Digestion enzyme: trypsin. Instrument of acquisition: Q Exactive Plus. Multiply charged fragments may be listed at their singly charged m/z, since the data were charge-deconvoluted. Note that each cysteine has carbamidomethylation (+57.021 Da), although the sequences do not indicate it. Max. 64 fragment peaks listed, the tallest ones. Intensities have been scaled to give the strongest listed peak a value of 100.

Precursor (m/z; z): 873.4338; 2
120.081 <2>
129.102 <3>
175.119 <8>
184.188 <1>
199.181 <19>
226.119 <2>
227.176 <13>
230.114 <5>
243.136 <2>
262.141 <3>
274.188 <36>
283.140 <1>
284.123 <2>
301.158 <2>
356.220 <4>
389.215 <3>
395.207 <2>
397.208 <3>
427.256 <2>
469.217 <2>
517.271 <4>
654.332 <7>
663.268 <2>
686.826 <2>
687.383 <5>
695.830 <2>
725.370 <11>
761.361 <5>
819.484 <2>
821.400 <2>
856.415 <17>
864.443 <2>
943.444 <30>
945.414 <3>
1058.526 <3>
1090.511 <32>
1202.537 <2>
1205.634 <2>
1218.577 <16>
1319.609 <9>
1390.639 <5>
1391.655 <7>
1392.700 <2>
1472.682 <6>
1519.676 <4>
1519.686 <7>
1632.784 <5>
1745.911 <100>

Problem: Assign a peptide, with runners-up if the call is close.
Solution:
- LIEATQFSMAHQDVR | 99%

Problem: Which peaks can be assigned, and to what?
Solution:
- y1, 175.119
- y2, 274.188
- y3, 389.215
- y4, 517.271
- y5, 654.332
- y6, 725.370
- y7, 856.415
- y8, 943.444
- y9, 1090.511
- y10, 1218.577
- y11, 1319.609
- y12, 1390.639
- y12^2+, 695.830
- y13, 1519.686
- y14, 1632.784
- b2, 227.176
- b3, 356.220
- b4, 427.256
- b13, 1472.682
- y12-H2O^2+, 686.826
- a2, 199.181
- TQ internal, 230.114
- IE internal, 243.136
- Imm-F, 120.081

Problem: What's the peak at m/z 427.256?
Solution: The identity of the m/z 427.256 peak is b4: the first 4 residues (LIEA), charge 1+.

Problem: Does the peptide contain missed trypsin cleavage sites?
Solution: There are none.